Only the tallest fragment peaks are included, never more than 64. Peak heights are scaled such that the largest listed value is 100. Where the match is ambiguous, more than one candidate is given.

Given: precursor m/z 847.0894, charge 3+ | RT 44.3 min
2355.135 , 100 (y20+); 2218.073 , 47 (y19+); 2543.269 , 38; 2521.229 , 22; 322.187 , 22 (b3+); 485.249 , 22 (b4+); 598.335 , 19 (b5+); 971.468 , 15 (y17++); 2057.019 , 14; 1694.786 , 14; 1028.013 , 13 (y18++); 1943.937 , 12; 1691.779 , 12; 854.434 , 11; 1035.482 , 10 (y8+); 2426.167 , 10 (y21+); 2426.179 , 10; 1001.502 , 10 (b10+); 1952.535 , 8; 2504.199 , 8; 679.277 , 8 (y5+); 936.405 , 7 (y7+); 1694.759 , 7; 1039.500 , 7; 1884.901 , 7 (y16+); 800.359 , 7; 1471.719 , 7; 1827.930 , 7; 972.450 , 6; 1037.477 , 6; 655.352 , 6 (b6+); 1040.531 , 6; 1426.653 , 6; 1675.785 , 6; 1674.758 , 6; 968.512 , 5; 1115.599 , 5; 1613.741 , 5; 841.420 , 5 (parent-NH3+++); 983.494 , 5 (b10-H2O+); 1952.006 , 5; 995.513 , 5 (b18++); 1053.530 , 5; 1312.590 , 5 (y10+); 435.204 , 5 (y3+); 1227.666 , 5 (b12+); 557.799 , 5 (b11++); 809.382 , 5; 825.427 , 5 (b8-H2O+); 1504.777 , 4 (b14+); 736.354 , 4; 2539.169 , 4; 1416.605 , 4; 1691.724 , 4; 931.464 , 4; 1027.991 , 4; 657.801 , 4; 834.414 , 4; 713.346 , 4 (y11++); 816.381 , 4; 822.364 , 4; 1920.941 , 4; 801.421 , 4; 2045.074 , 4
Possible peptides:
  LAHYIGSTSALLNYVEKEDC[Carbamidomethyl]QK (high, 99%)
Molecular formula: C111H175N29O37S | Intensity explained: 53% | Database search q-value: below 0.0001 | Protein match: Quinolinate synthase (nadA, A0A3M7L5C0) | Position in protein: 234-255 | Taxon: Chryseobacterium nematophagum | Stretches of unproven order: S7-A10, N13-Y14, E16-K17, C20-K22

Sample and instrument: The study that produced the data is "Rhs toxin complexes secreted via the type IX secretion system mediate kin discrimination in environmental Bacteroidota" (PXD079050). The sample analysed here came from Chryseobacterium nematophagum. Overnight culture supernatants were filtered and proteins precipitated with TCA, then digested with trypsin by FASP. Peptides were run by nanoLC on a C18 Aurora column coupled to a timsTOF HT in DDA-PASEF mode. Sample conditions: material: culture supernatant (secreted proteins); genotype: wild type; time: overnight culture; extract: TCA precipitation. Digestion protease: trypsin. Source instrument: timsTOF HT.